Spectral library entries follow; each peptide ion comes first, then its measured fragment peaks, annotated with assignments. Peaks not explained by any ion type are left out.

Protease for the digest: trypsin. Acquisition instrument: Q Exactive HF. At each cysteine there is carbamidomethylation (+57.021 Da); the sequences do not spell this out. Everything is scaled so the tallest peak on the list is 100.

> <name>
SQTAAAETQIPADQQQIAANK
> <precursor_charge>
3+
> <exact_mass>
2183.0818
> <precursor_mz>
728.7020
#MZ,Intensity,Ion
129.102,14,y1-H2O
141.102,5,internal PA-CO
147.112,5,y1
169.097,4,internal PA
212.102,5,internal QT-H2O
216.098,15,b2
230.113,14,internal QT
244.129,7,y2-NH3
261.155,11,y2
284.124,10,internal PAD
317.145,5,b3
332.192,13,y3
341.145,5,internal ETQ-H2O
359.155,5,internal ETQ
370.170,8,b4-H2O
403.229,16,y4
412.182,9,internal PADQ
430.192,4,internal AETQ
441.209,6,b5-H2O
459.219,8,b5
512.244,6,b6-H2O
516.314,8,y5
530.255,9,b6
540.240,7,internal PADQQ
583.792,5,y11-NH3++
592.305,72,y11++
641.287,8,b7-H2O
644.372,7,y6
648.849,4,y12++
659.297,11,b7
668.297,12,internal PADQQQ
742.335,8,b8-H2O
760.344,5,b8
772.427,4,y7
870.393,15,b9-H2O
888.402,18,b9
900.489,7,y8
983.478,5,b10-H2O
1001.492,9,b10
1015.507,11,y9
1086.556,10,y10
1165.592,5,y11-H2O
1166.583,7,y11-NH3
1183.603,100,y11
1296.682,4,y12
1297.692,4,y12 isotope
//
Confidence: 99%

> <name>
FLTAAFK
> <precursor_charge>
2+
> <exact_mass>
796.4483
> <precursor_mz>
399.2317
#MZ,Intensity,Ion
120.081,100,Imm-F
129.102,15,y1-H2O
130.086,5,y1-NH3
145.097,2,internal TA-CO
147.113,10,y1
173.092,10,internal TA
233.164,66,a2
244.129,23,internal TAA
261.159,10,b2
276.170,3,y2-H2O
294.181,25,y2
357.213,2,internal LTAA
365.218,19,y3
390.226,4,prec-H2O++
391.197,5,internal TAAF
436.255,13,y4
486.270,3,b5-H2O
519.292,2,y5-H2O
537.302,81,y5
632.376,8,y6-H2O
650.386,23,y6
//
Confidence: 99%

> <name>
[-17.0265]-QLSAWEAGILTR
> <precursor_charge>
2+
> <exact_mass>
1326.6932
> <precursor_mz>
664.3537
#MZ,Intensity,Ion
159.091,39,Imm-W
175.119,11,y1
225.123,4,b2
258.123,9,internal AW
276.166,16,y2
294.144,15,b3-H2O
312.154,23,b3
316.129,8,internal WE
345.155,5,internal SAW
355.197,8,a4
365.181,28,b4-H2O
383.191,24,b4
387.165,9,internal AWE
389.250,29,y3
464.748,5,y8-NH3++
502.333,6,y4
541.277,10,a5
559.355,46,y5
569.271,32,b5
630.392,81,y6
698.312,8,b6
741.424,7,y7-H2O
759.434,100,y7
826.374,6,b8
945.511,44,y8
1016.547,3,y9
//
Confidence: 99%